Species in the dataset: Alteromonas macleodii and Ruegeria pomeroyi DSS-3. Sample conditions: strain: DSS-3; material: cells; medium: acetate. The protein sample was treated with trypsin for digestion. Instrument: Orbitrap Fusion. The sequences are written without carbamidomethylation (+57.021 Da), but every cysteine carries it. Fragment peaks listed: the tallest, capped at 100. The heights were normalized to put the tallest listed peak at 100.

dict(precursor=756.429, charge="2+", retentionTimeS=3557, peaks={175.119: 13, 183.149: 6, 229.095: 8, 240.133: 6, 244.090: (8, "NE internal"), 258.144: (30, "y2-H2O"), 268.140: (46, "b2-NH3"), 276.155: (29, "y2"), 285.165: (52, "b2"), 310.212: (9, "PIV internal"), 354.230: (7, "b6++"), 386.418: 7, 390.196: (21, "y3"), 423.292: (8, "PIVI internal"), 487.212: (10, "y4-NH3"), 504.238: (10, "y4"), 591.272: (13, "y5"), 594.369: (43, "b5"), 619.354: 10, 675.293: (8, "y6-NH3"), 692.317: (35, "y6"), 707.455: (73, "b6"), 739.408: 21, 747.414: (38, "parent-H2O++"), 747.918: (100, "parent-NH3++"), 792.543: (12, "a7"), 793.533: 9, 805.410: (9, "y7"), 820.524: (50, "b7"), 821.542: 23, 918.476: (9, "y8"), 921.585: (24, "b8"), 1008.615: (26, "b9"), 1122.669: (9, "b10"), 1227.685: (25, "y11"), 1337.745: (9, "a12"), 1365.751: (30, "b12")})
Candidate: QRPIVIITSNNEK (99%)
Mods: none | Bonds covered: 9 of 12 | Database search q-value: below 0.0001 | Measured neutral mass: 1510.843 Da | Stretches of unproven order: Q1-R2, P3-V5